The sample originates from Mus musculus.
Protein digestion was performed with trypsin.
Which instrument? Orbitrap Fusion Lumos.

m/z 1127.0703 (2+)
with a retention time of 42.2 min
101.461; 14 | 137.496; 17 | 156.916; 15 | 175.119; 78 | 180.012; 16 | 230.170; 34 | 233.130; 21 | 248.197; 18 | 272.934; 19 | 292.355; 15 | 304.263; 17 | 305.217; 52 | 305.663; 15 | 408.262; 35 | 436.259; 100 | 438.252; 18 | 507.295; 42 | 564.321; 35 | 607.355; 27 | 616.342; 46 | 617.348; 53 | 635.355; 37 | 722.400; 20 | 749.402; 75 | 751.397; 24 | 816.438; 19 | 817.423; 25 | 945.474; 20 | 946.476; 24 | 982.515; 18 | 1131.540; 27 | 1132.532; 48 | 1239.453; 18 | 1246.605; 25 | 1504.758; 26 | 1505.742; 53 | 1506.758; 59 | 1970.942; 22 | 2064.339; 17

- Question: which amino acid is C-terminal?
  Arginine [R].

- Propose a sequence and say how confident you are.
  [TMTpro]-MAGANPYLGEEAEGLAAER - very high

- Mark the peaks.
  436.259 -> b1; 175.119 -> y1; 749.402 -> b5; 617.348 -> b4-18; 305.217 -> tag ion; 616.342 -> y6; 507.295 -> b2; 635.355 -> b4; 408.262 -> a1; 564.321 -> b3; 1131.540 -> y11; 1504.758 -> y14; 946.476 -> y9 M+1; 945.474 -> y9; 816.438 -> y8

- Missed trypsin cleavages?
  No.